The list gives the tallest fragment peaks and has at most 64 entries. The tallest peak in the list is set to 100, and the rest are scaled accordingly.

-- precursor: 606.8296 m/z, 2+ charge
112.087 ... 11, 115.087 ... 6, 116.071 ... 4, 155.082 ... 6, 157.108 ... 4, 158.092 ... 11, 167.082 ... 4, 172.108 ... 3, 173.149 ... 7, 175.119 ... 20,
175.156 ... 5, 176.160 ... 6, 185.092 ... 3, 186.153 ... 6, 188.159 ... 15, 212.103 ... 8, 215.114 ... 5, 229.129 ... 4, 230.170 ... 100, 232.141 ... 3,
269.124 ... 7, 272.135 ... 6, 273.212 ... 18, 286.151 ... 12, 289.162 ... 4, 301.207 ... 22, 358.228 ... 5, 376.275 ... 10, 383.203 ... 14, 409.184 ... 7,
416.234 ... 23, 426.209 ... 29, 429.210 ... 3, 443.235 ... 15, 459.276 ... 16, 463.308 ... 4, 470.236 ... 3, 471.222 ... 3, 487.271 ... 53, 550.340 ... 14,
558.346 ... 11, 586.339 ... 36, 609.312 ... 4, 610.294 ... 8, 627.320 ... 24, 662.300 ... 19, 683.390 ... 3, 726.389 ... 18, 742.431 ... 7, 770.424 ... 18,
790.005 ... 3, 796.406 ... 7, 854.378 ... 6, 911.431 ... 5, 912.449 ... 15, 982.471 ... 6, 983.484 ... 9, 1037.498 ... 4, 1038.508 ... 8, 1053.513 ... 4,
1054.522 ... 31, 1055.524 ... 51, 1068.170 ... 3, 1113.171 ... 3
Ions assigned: whole tag = 230.170; b3+ = 487.271; b4+ = 586.339; y5-NH3+ = 426.209; y7+ = 627.320; b1+ = 301.207; y1+ = 175.119; a1+ = 273.212; y8+ = 726.389; b6+ = 770.424; a3+ = 459.276; y5+ = 443.235; y10+ = 912.449; a4+ = 558.346; y1-NH3+ = 158.092; Imm-R-NH3 = 112.087; y7-NH3+ = 610.294; int(PGG) = 212.103; int(PGGG) = 269.124; a6+ = 742.431; y3-NH3+ = 272.135; int(PG) = 155.082; y2-NH3+ = 215.114; b2+ = 358.228; y1-H2O+ = 157.108; int(PS-H2O) = 167.082; y3+ = 289.162; y7-H2O+ = 609.312; b5+ = 683.390; y2+ = 232.141; int(PS) = 185.092
Putative IDs: {"(tmt)-AGEVPSPGGGR": "almost certain"}
Theoretical neutral mass: 1211.6461 Da
Bond coverage: 9 of 10
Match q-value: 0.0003
Protein match: Mitochondrial fission process protein 1 (MTFP1, G1T6J7)
Neutral mass: 1211.645 Da

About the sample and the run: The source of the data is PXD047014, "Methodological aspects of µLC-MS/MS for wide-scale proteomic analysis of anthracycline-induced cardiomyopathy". The biological source of the sample is Oryctolagus cuniculus. Conditions of this sample: strain: New Zealand White; material: left ventricular myocardium; tmt channels: daunorubicin-treated and saline control, 3 animals each. Digestion of the proteins employed trypsin. Fragmentation was carried out by HCD, with Q Exactive as the instrument.